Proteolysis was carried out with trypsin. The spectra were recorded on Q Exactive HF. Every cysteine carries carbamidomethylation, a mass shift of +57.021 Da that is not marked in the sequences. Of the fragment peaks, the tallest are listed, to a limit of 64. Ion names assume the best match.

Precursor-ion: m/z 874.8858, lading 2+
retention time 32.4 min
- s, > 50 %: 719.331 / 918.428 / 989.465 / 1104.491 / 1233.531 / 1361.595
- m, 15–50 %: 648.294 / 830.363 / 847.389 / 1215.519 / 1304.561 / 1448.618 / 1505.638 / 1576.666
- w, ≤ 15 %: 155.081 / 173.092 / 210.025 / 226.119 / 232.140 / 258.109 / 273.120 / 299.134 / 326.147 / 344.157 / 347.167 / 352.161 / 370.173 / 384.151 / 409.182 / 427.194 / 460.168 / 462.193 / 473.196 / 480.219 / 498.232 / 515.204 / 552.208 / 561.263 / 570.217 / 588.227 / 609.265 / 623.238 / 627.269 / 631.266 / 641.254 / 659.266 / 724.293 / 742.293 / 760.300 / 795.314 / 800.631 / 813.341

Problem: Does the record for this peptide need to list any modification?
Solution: Modifications to report: none.

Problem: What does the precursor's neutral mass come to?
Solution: First m/z − 1.00728, then × 2: 1747.757 Da.

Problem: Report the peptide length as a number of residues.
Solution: The peptide has 19 residues.

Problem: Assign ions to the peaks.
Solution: 155.081 = b2-H2O | 173.092 = b2 | 226.119 = b3-H2O | 232.140 = y2 | 258.109 = internal GAE | 273.120 = internal AGSG | 347.167 = y3 | 370.173 = b5-H2O | 427.194 = b6-H2O | 462.193 = y4 | 498.232 = b7-H2O | 561.263 = y5 | 627.269 = b8-H2O | 631.266 = y6-NH3 | 648.294 = y6 | 719.331 = y7 | 742.293 = b9-H2O | 760.300 = b9 | 813.341 = b10-H2O | 830.363 = y8-NH3 | 847.389 = y8 | 918.428 = y9 | 989.465 = y10 | 1104.491 = y11 | 1215.519 = y12-H2O | 1233.531 = y12 | 1304.561 = y13 | 1361.595 = y14 | 1448.618 = y15 | 1505.638 = y16 | 1576.666 = y17

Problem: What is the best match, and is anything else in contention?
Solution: ATAGSGAEDAAQASVDDGR - secure

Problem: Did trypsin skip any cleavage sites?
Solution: No site was missed.

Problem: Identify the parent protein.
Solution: DUF1214 domain-containing protein (CHLRE_01g018450v5, A0A2K3E602), residues 3 to 21.

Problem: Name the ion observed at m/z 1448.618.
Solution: The ion y15 gives the peak at m/z 1448.618; it corresponds to the last 15 residues (SGAEDAAQASVDDGR), charge 1+.

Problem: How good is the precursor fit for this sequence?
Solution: Taking 874.8877 as the calculated m/z, the error equals -2.2 ppm.